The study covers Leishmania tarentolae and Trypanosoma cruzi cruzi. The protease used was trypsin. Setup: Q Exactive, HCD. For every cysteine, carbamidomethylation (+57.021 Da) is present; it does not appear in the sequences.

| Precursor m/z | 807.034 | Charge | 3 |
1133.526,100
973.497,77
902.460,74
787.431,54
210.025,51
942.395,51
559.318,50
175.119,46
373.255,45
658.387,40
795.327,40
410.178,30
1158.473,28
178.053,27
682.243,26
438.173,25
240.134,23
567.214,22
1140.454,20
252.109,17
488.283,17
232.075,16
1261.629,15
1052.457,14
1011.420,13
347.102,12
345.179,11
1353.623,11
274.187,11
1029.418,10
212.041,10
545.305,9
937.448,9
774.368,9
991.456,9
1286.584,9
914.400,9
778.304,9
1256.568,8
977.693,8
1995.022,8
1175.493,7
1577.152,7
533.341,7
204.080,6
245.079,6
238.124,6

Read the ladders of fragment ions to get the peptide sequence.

Converting the precursor at m/z 807.034 (3+) to neutral mass gives 2418.080 Da.

y ions in order from the C-terminus, measured from water plus a proton (19.018):
y1 175.119: +156.101 = R
y2 274.187: +99.068 = V
y3 373.255: +99.068 = V
y4 488.283: +115.028 = D
y5 559.318: +71.035 = A
y6 658.387: +99.069 = V
y7 787.431: +129.044 = E
y8 902.460: +115.029 = D
y9 973.497: +71.037 = A
y10 1133.526: +160.029 = C(+57.02)
y11 1261.629: +128.103 = K
The last y ion falls 1157.46 short of MH+, which corresponds to a stretch that the mass alone does not identify

b series, reading in from the N-terminus, initial value a proton (1.007):
b? 438.173: +437.166 = a stretch that the mass alone does not identify
b? 567.214: +129.041 = E
b? 682.243: +115.029 = D
b? 795.327: +113.084 = L/I
b? 942.395: +147.068 = F
b? 1029.418: +87.023 = S
b? 1158.473: +129.055 = E
b? 1286.584: +128.111 = K

What the steps support is [437.166 Da]EDLFSEKCADEVADVVR; they leave the rest open. L is written for L/I.

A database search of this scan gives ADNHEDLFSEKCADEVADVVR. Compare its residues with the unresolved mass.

437.166 = ADNH (calculated 437.166)
Its calculated mass is 2418.076 Da, and the precursor gives 2418.080.

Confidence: high
Explained peaks:
* 175.119 = y1
* 204.080 = int CA-28
* 232.075 = int CA
* 245.079 = int ED
* 252.109 = int NH
* 274.187 = y2
* 345.179 = int SEK
* 347.102 = int CAD
* 373.255 = y3
* 410.178 = a4
* 438.173 = b4
* 488.283 = y4
* 559.318 = y5
* 567.214 = b5
* 658.387 = y6
* 682.243 = b6
* 778.304 = b7-17
* 787.431 = y7
* 795.327 = b7
* 902.460 = y8
* 914.400 = a8
* 942.395 = b8
* 973.497 = y9
* 991.456 = y17^2
* 1011.420 = b9-18
* 1029.418 = b9
* 1133.526 = y10
* 1140.454 = b10-18
* 1158.473 = b10
* 1261.629 = y11
* 1286.584 = b11